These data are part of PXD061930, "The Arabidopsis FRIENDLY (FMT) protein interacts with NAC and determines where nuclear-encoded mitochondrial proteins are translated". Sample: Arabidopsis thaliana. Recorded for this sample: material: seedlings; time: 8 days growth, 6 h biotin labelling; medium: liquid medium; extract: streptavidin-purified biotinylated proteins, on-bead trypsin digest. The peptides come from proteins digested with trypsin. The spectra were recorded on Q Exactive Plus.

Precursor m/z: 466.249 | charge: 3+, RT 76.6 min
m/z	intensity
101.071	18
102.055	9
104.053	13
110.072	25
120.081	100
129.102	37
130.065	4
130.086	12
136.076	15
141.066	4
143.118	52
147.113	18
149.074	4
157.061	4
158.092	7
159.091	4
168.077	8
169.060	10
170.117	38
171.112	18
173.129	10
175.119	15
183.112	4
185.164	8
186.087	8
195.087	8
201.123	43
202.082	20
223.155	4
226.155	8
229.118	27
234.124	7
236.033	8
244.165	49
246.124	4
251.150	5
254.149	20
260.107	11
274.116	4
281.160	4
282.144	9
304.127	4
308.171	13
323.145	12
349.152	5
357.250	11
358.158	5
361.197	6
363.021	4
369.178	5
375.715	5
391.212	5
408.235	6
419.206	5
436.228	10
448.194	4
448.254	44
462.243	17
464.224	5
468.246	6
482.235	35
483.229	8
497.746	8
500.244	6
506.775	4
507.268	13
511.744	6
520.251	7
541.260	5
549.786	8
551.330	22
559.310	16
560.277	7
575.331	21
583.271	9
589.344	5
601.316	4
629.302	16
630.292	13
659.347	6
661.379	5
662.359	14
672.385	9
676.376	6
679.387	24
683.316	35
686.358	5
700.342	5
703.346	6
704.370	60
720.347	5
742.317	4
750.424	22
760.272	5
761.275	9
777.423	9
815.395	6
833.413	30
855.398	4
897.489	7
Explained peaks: 101.071 [a1] | 110.072 [immonium H] | 120.081 [immonium F] | 129.102 [y1-H2O] | 130.086 [y1-NH3] | 147.113 [y1] | 158.092 [a2] | 168.077 [b2-H2O] | 169.060 [b2-NH3] | 186.087 [b2] | 226.155 [y2-H2O] | 244.165 [y2] | 281.160 [b3-H2O] | 282.144 [b3-NH3] | 308.171 [GHL internal] | 323.145 [QGH internal] | 349.152 [SNF internal] | 357.250 [y3] | 369.178 [b4-NH3] | 375.715 [y7²⁺] | 436.228 [QGHL internal] | 482.235 [b5-H2O] | 500.244 [b5] | 511.744 [b10-H2O²⁺] | 549.786 [y10²⁺] | 551.330 [y5] | 629.302 [b6-H2O] | 630.292 [b6-NH3] | 662.359 [y6-NH3] | 679.387 [y6] | 700.342 [b7-H2O] | 750.424 [y7] | 897.489 [y8]
Proposed sequence: QGISNFAQGHLPK - firm
Formula: C62H97N19O18 | Share of listed intensity explained: 41% | Bond coverage: 9 of 12 | Measured neutral mass: 1395.725 Da | Order not shown by the fragments: Q1-G2, S4-N5, G9-H10
Probably co-isolated: VEELTWR, 2+, precursor 466.75. Ions: 175.119 [y1] | 229.118 [b2] | 358.158 [b3] | 361.197 [y2] | 462.243 [y3] | 575.331 [y4] | 704.370 [y5] | 833.413 [y6]